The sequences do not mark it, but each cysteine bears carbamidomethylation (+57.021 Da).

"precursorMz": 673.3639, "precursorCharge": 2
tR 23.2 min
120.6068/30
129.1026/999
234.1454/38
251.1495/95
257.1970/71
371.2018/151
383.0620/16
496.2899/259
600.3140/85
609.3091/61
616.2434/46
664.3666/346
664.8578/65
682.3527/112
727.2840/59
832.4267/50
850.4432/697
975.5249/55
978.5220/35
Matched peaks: 234.1454 (y2 +SK); 371.2018 (y3 +H); 682.3527 (y6 +PVD); 850.4432 (y8 +PA); 496.2899 (b4); 975.5249 (b9); 600.3140 (b11++ +HS); 129.1026 (y1-H2O); 832.4267 (y8-H2O); 664.8578 (prec-NH3++); 257.1970 (int(KK))
Plausible peptides:
- [Gln->pyro-Glu]-QQKKPAPVDHSK, probability 0.99
Mods: cyclisation to pyroglutamate on the N-terminus; Monoisotopic mass: 1344.7150 Da; Intensity explained: 79%; Backbone bonds with an ion: 5 of 11; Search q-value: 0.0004; Source protein: Copper resistance protein B (copB-II, Q88C04); Protein positions: 66-77; Observed mass: 1344.713 Da; Stretches of unproven order: Q1-K4, P5-A6, P7-D9

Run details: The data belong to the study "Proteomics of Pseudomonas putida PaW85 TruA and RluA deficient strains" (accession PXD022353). Biological source: Pseudomonas putida KT2440. Experimental condition: strain: PaW85 (KT2440 isogenic); material: whole cells; genotype: rluA deletion; medium: M9 glucose + casamino acids; time: mid-log phase. The enzyme used for digestion was trypsin. Mass spectrometer: LTQ Orbitrap XL.